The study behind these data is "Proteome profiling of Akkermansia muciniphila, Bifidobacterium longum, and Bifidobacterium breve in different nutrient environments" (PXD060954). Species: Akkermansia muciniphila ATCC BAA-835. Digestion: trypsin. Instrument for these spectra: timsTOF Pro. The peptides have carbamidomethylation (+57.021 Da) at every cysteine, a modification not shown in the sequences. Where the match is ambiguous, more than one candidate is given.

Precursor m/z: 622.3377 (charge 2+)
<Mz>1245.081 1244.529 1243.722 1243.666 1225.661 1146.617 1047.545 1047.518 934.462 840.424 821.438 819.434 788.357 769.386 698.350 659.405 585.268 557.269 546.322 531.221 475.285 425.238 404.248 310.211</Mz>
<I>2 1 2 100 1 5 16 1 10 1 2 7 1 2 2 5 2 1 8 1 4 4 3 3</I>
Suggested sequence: PVLDCIAASGLK (prob. 0.99)
Molecular formula: C54H94N14O17S
Theoretical neutral mass: 1242.6642 Da
Error: -2.7 ppm
Explained intensity: 94%
Cleavages seen: 8 of 11
Organism: Akkermansia muciniphila
Precursor neutral mass: 1242.661 Da
Order taken from the database: S9-K12
Interpreted peaks:
404.248	y4
475.285	y5
546.322	y6
659.405	y7
819.434	y8
934.462	y9
1047.545	y10
1146.617	y11
310.211	b3
425.238	b4
585.268	b5
698.350	b6
769.386	b7
840.424	b8
557.269	a5
1243.666	precursor